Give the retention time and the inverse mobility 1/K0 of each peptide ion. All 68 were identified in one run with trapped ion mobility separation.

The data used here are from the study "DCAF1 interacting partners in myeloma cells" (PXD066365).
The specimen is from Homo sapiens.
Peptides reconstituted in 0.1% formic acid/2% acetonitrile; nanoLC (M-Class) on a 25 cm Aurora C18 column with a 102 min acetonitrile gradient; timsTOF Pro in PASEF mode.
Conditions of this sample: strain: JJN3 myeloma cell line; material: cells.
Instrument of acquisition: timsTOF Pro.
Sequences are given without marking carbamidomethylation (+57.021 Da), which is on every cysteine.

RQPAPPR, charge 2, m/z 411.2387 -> 1/K0 0.745, RT 11.1 min
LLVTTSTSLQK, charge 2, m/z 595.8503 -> 1/K0 0.909, RT 54.7 min
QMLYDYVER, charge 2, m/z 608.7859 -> 1/K0 0.932, RT 68.8 min
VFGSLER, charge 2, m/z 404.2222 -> 1/K0 0.747, RT 12.4 min
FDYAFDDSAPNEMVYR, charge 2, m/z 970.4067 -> 1/K0 1.134, RT 89.5 min
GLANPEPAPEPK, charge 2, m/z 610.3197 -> 1/K0 0.869, RT 42.6 min
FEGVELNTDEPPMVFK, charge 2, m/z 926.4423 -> 1/K0 1.088, RT 94.6 min
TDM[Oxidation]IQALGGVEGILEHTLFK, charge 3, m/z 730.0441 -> 1/K0 0.990, RT 110.7 min
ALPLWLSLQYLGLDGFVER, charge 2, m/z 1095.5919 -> 1/K0 1.239, RT 118.7 min
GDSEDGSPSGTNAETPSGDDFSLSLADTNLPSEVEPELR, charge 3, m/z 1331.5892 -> 1/K0 1.153, RT 103.7 min
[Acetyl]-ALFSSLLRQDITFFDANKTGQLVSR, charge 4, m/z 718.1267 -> 1/K0 0.958, RT 94.4 min
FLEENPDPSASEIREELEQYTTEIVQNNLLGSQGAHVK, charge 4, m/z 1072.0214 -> 1/K0 1.135, RT 110.1 min
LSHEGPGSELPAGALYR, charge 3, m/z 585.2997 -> 1/K0 0.814, RT 61.9 min
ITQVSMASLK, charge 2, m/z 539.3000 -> 1/K0 0.848, RT 56.5 min
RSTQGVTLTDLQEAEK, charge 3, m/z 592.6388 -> 1/K0 0.812, RT 57.1 min
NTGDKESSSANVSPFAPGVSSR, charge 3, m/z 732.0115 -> 1/K0 0.843, RT 51.9 min
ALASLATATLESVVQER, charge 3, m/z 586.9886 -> 1/K0 0.873, RT 102.1 min
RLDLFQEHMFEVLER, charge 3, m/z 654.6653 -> 1/K0 0.863, RT 95.4 min
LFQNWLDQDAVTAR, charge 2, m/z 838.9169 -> 1/K0 1.053, RT 92.1 min
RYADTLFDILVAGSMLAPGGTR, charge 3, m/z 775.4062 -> 1/K0 1.038, RT 112.6 min
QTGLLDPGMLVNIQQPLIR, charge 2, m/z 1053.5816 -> 1/K0 1.206, RT 107.3 min
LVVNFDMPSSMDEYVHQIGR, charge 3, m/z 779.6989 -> 1/K0 0.953, RT 99.4 min
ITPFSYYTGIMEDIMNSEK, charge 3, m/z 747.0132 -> 1/K0 0.985, RT 116.5 min
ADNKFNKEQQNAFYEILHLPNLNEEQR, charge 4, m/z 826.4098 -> 1/K0 1.005, RT 95.3 min
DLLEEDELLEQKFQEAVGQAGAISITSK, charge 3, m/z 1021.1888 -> 1/K0 1.065, RT 113.3 min
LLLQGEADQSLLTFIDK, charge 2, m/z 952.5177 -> 1/K0 1.166, RT 107.0 min
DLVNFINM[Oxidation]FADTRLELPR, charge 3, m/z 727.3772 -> 1/K0 0.883, RT 80.8 min
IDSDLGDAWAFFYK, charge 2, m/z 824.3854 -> 1/K0 1.064, RT 107.5 min
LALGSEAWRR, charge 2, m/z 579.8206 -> 1/K0 0.879, RT 68.0 min
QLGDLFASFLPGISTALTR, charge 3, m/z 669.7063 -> 1/K0 0.953, RT 116.8 min
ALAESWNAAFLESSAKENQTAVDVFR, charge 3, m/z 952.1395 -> 1/K0 1.016, RT 99.1 min
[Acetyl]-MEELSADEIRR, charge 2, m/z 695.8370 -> 1/K0 0.986, RT 72.2 min
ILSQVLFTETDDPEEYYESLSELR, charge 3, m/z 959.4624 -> 1/K0 1.111, RT 110.1 min
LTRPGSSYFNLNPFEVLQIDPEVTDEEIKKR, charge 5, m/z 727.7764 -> 1/K0 0.928, RT 104.3 min
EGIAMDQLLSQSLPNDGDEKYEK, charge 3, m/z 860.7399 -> 1/K0 0.949, RT 91.1 min
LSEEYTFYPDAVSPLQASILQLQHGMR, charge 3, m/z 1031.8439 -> 1/K0 1.183, RT 107.7 min
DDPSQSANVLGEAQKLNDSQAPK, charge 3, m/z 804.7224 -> 1/K0 0.943, RT 70.8 min
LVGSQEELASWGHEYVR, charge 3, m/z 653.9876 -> 1/K0 0.931, RT 77.5 min
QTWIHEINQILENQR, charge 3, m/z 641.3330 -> 1/K0 0.875, RT 96.0 min
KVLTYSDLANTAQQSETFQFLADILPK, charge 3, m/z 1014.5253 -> 1/K0 1.041, RT 112.8 min
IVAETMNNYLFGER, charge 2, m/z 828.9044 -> 1/K0 1.031, RT 87.6 min
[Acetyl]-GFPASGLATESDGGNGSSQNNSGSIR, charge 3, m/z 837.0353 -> 1/K0 1.040, RT 80.3 min
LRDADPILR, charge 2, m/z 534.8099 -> 1/K0 0.841, RT 39.8 min
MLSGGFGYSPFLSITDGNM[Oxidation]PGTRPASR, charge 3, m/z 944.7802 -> 1/K0 1.103, RT 108.5 min
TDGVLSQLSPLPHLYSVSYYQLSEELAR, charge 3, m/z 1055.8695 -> 1/K0 1.043, RT 110.3 min
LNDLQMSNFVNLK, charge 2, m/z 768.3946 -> 1/K0 1.044, RT 90.3 min
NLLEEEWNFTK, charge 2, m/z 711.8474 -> 1/K0 0.976, RT 92.6 min
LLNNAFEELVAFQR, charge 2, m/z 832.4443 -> 1/K0 1.065, RT 103.7 min
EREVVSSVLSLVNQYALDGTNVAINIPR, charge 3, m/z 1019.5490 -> 1/K0 1.052, RT 112.3 min
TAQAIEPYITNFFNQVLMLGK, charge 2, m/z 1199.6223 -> 1/K0 1.304, RT 118.8 min
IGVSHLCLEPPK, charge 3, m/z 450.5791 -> 1/K0 0.763, RT 51.8 min
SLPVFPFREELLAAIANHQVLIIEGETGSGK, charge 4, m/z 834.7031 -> 1/K0 1.039, RT 111.2 min
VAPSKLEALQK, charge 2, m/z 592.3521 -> 1/K0 0.926, RT 39.5 min
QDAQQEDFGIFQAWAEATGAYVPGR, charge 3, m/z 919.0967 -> 1/K0 0.997, RT 113.2 min
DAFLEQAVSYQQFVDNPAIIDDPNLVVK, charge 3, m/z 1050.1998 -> 1/K0 1.076, RT 111.3 min
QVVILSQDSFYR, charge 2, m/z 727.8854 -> 1/K0 0.979, RT 80.6 min
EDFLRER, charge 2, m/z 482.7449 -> 1/K0 0.788, RT 51.2 min
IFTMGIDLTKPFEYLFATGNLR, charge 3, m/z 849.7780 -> 1/K0 0.984, RT 116.1 min
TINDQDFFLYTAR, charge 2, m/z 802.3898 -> 1/K0 1.028, RT 90.9 min
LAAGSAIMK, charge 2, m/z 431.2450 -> 1/K0 0.768, RT 41.5 min
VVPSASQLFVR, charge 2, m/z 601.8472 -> 1/K0 0.888, RT 73.6 min
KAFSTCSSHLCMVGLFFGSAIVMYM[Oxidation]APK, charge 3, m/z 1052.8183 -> 1/K0 1.125, RT 105.6 min
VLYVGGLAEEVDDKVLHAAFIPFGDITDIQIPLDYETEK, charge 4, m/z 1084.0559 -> 1/K0 1.024, RT 117.7 min
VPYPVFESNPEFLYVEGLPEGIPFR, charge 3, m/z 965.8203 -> 1/K0 1.112, RT 113.8 min
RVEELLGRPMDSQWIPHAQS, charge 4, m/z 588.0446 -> 1/K0 0.855, RT 82.7 min
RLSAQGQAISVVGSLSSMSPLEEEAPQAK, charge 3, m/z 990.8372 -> 1/K0 1.045, RT 95.4 min
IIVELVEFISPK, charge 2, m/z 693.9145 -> 1/K0 1.032, RT 107.0 min
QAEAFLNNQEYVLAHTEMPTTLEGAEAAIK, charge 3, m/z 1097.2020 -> 1/K0 1.130, RT 100.7 min